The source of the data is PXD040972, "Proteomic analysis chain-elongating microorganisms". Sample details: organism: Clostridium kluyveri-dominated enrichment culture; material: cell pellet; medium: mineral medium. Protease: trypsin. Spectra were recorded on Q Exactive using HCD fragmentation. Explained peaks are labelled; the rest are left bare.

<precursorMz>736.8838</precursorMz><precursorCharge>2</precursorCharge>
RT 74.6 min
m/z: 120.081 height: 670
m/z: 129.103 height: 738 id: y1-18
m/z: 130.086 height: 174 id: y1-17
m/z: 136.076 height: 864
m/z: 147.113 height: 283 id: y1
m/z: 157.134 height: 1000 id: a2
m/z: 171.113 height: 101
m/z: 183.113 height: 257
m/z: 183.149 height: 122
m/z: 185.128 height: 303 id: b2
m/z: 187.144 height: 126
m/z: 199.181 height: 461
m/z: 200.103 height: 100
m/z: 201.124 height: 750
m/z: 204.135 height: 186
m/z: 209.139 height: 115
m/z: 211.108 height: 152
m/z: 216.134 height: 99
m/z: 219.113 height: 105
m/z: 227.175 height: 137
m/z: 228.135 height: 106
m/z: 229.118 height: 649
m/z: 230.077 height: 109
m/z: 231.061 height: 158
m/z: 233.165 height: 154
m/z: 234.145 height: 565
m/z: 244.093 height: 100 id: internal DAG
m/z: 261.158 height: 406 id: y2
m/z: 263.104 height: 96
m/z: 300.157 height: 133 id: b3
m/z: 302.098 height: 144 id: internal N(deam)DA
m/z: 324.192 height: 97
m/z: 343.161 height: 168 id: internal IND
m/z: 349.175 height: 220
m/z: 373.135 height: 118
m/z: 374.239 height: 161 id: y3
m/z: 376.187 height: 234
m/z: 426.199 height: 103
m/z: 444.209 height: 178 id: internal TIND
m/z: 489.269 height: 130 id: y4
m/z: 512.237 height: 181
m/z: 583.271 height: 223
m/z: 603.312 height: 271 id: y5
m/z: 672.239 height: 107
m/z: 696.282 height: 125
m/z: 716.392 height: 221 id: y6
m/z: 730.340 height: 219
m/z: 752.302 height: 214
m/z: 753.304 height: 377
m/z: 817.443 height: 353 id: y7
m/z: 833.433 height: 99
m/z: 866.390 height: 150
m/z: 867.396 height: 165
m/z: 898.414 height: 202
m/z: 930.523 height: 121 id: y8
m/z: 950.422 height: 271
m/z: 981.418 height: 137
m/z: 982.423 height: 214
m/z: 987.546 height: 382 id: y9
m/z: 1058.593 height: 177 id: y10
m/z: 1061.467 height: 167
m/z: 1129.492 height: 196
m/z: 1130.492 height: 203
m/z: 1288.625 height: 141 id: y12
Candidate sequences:
1) ALN(deam)DAGLTINDINK: 0.99
Modifications: deamidation on N3
Chemical formula: C62H105N17O24
Monoisotopic mass: 1471.7518 Da
Bonds covered: 12 of 13
Measured neutral mass: 1471.753 Da